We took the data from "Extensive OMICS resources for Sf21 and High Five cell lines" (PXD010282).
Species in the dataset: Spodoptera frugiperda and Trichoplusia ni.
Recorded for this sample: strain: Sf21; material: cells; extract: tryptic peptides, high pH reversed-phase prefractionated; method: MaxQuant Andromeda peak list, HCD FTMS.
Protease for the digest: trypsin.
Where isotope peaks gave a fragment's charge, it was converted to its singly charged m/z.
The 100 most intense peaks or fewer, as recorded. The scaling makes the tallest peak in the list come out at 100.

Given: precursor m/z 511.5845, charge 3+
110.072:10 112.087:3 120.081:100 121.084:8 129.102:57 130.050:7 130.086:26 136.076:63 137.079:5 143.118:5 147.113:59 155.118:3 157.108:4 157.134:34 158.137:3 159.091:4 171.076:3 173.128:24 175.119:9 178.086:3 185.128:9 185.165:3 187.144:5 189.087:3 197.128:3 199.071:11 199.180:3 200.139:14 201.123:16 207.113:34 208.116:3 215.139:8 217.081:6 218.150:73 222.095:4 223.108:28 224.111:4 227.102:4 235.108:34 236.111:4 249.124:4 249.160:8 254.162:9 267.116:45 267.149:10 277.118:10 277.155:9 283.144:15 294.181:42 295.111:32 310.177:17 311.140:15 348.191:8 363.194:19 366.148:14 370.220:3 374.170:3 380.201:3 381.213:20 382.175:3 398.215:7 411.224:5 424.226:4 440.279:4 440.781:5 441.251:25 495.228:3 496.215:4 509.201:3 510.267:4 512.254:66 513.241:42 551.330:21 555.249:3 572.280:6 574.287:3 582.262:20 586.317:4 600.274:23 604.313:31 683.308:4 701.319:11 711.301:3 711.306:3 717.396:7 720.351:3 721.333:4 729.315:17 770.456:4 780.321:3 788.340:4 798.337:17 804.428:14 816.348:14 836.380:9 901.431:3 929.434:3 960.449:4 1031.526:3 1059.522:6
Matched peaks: y1 = 147.11 | y2 = 294.18 | y3 = 441.25 | y4 = 604.31 | y5 = 717.40 | y6 = 804.43 | b2 = 254.16 | b4 = 398.22 | b5 = 513.24 | b6 = 600.27 | b7 = 729.32 | b8 = 816.35 | b9 = 929.43 | y1-18 = 129.10 | y1-17 = 130.09 | y2-17 = 277.16 | y3-17 = 424.23 | b4-18 = 380.20 | b5-18 = 495.23 | b5-17 = 496.22 | b6-18 = 582.26 | b7-18 = 711.31 | b8-18 = 798.34 | a4 = 370.22 | a6 = 572.28 | a7 = 701.32 | int(SL-28) = 173.13 | int(SE-28) = 189.09 | int(SE-18) = 199.07 | int(SL) = 201.12 | int(SE) = 217.08 | int(YF-28) = 283.14 | int(YF) = 311.14 | imm R-17 = 112.09 | imm F = 120.08 | imm Y = 136.08 | imm F M+1 = 121.08 | imm Y M+1 = 137.08
Possible sequences:
#1 RPGSDSESLYFFK | confident
PTMs: none | Precursor error: +0.6 ppm | Share of listed intensity explained: 52% | Bonds covered: 10 of 12 | Residues whose order the peaks leave open: R1-P2, G3-S4